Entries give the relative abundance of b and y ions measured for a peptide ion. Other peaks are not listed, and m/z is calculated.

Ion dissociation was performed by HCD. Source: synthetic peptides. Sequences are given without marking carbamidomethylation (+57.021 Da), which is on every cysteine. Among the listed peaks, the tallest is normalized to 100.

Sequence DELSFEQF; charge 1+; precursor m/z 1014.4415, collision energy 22
166.086/4 <y1>
245.077/12 <b2>
294.145/41 <y2>
358.161/24 <b3>
423.187/35 <y3>
445.193/31 <b4>
570.256/37 <y4>
592.261/22 <b5>
657.288/38 <y5>
721.304/100 <b6>
770.372/26 <y6>
849.362/70 <b7>

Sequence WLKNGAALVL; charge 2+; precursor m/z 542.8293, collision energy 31
132.102/27 <y1>
231.170/41 <y2>
300.171/8 <b2>
371.206/14 <b7^2>
427.748/11 <b8^2>
670.367/10 <b6>
741.404/82 <b7>
785.488/14 <y8>
854.488/100 <b8>
898.572/4 <y9>
953.557/8 <b9>

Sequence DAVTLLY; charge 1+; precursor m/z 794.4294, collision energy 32
182.081/5 <y1>
187.071/33 <b2>
286.140/63 <b3>
295.165/33 <y2>
387.187/100 <b4>
500.271/40 <b5>
613.356/7 <b6>

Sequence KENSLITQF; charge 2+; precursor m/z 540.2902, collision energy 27
166.086/49 <y1>
230.114/42 <b4^2>
258.145/1 <b2>
286.656/4 <b5^2>
294.145/20 <y2>
343.198/7 <b6^2>
372.188/3 <b3>
393.721/16 <b7^2>
395.193/26 <y3>
457.751/3 <b8^2>
459.220/4 <b4>
508.277/4 <y4>
572.304/45 <b5>
685.388/100 <b6>
786.436/33 <b7>
914.494/35 <b8>